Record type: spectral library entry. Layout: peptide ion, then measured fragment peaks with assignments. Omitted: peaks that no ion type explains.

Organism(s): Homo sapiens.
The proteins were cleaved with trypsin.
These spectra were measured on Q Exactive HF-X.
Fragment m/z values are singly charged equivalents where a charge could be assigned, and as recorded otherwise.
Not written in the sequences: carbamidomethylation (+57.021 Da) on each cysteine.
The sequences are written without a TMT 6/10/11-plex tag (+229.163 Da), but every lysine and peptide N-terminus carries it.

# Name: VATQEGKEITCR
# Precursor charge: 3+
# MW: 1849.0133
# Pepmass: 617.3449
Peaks
1850.026 100 precursor
230.171 25 tag ion
1521.798 15 y11
1301.750 14 b8
175.119 13 y1
1092.607 11 y7
329.239 9 b1
301.244 8 a1
1450.756 7 y10
400.277 6 b2
549.283 6 y4
1273.754 5 a8
1414.835 5 b9
758.427 4 b5
501.325 4 b3
586.857 4 b7^2+
629.386 3 b4
318.124 3 y2-NH3
158.093 2 y1-NH3
112.087 2 immonium R-NH3
436.198 2 y3
419.171 2 y3-NH3
1386.841 2 a9
1349.707 2 y9
335.150 2 y2
678.326 2 y5
544.331 1 int. EGK
102.055 1 immonium E
133.043 1 immonium C(cam)
101.071 1 immonium Q
483.314 1 b3-H2O
1497.868 1 b10-H2O
601.389 1 a4
Probability: 0.99

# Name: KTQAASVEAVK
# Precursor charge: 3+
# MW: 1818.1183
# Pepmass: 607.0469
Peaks
1045.644 100 b6
230.171 99 tag ion
376.277 78 y1
958.612 68 b5
1273.756 67 b8
816.536 65 b3
887.574 60 b4
546.383 44 y3
859.578 40 a4
675.426 38 y4
475.346 33 y2
788.542 33 a3
1344.794 32 b9
1144.714 27 b7
1017.649 27 a6
1027.634 25 b6-H2O
930.617 25 a5
861.528 18 y6
774.496 15 y5
1116.719 15 a7
587.430 15 b1
559.435 14 a1
688.478 13 b2
1126.703 12 b7-H2O
932.564 9 y7
657.412 8 y4-H2O
1245.761 8 a8
660.483 7 a2
102.055 7 immonium E
1003.604 7 y8
1443.863 6 b10
159.113 6 int. SV-CO
101.071 5 immonium Q
187.108 4 int. SV
1232.707 4 y10
229.119 3 int. VE
300.155 3 int. VEA
201.124 3 int. VE-CO
201.088 3 int. EA
169.098 3 int. SV-H2O
230.115 2 int. TQ
200.104 2 int. QA
Probability: 0.99

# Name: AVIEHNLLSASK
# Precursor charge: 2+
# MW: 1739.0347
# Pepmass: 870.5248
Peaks
230.171 100 tag ion
400.277 78 b2
301.208 63 b1
642.405 59 b4
621.379 42 y4
513.361 42 b3
734.464 30 y5
376.277 28 y1
463.309 28 y2
1098.652 24 y8
1006.591 24 b7
779.464 24 b5
372.282 20 a2
534.346 20 y3
273.213 18 a1
110.072 16 immonium H
893.507 14 b6
614.410 12 a4
961.592 11 y7
1119.677 10 b8
751.469 9 a5
847.548 8 y6
485.367 7 a3
252.110 7 int. HN
447.257 5 b6^2+
494.237 5 int. IEHN
267.111 5 int. EH
381.153 5 int. EHN
215.140 5 int. IE-CO
243.135 4 int. IE
365.194 4 int. HNL
865.510 3 a6
1206.711 3 b9
102.055 3 immonium E
363.142 3 int. EHN-H2O
380.194 2 int. IEH
478.280 2 int. HNLL
945.568 2 y7-NH3 iso1
944.567 2 y7-NH3
1081.625 2 y8-NH3
228.135 2 int. NL
Probability: 0.99

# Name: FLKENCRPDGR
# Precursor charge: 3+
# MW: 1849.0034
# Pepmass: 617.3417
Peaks
232.141 100 y2
230.171 95 tag ion
1618.883 55 b9
1233.671 49 b6-NH3
175.119 33 y1
1601.856 15 b9-NH3
112.087 12 immonium R-NH3
377.240 11 b1
158.093 10 y1-NH3
1389.775 9 b7-NH3
1406.801 8 b7
444.221 8 y4
976.626 7 b4
215.114 7 y2-NH3
874.398 6 y7
1090.669 5 b5
157.109 5 y1-H2O
349.244 4 a1
490.324 4 b2
1250.697 3 b6
424.295 3 b3^2+
102.055 3 immonium E
426.211 3 y4-H2O
Probability: 0.99

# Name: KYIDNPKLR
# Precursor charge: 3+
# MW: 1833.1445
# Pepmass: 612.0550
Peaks
856.560 100 y5
230.171 90 tag ion
978.606 66 b4
175.120 59 y1
742.516 17 y4
587.430 16 b1
1092.649 16 b5
750.495 15 b2
722.498 12 a2
839.532 12 y5-NH3
835.583 10 a3
158.093 9 y1-NH3
1247.736 9 y8
559.435 9 a1
136.076 8 immonium Y
112.087 8 immonium R-NH3
1546.961 6 b7
863.578 6 b3
725.490 6 y4-NH3
971.587 4 y6
569.364 4 int. NPK
288.204 3 y2
1084.671 3 y7
606.053 3 precursor-H2O^3+
157.109 3 y1-H2O
363.248 3 y4-NH3^2+
Probability: 0.99

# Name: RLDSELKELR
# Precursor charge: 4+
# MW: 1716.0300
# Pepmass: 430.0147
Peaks
230.171 100 tag ion
614.384 68 b3
288.204 48 y2
175.119 48 y1
1103.666 25 y7
1300.801 18 b7
158.093 14 y1-NH3
102.055 12 immonium E
193.640 9 b1^2+
774.505 8 y4
415.733 8 b5^2+
112.087 7 immonium R-NH3
597.358 7 b3-NH3
444.299 7 y5^2+
1016.634 6 y6
271.177 5 y2-NH3
482.330 5 b2-NH3
Probability: 0.99